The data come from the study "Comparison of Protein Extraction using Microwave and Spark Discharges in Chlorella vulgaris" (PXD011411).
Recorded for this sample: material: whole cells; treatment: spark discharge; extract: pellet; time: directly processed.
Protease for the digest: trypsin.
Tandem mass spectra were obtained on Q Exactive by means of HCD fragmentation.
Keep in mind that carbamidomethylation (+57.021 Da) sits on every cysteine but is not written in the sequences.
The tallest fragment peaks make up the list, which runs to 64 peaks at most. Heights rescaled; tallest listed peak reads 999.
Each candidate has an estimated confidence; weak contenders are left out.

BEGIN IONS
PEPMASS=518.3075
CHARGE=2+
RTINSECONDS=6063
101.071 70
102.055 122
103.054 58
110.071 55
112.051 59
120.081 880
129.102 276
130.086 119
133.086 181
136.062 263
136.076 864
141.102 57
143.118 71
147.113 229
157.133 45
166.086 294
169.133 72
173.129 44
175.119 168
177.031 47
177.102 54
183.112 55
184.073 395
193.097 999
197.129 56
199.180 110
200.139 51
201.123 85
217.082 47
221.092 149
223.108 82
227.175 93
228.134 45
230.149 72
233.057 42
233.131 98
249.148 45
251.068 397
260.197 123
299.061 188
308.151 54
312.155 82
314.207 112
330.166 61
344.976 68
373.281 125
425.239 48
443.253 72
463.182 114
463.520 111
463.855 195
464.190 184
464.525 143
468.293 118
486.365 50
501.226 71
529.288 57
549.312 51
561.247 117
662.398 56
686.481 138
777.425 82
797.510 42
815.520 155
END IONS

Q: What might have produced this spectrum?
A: GYESLILLK (near certain)

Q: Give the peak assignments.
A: 102.055 = imm. E | 129.102 = y_1-H2O | 130.086 = y_1-NH3 | 136.076 = imm. Y | 147.113 = y_1 | 193.097 = a_2 | 221.092 = b_2 | 260.197 = y_2 | 312.155 = internal ESL-H2O | 314.207 = internal SLI | 330.166 = internal ESL | 373.281 = y_3 | 443.253 = internal ESLI | 486.365 = y_4 | 686.481 = y_6 | 797.510 = y_7-H2O | 815.520 = y_7

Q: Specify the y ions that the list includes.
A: y1, y2, y3, y4, y6 and y7.

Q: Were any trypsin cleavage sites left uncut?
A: The peptide contains none.

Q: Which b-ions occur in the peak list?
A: b2.

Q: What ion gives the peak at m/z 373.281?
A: Peak at m/z 373.281, assigned y_3: the last 3 residues (LLK), charge 1+.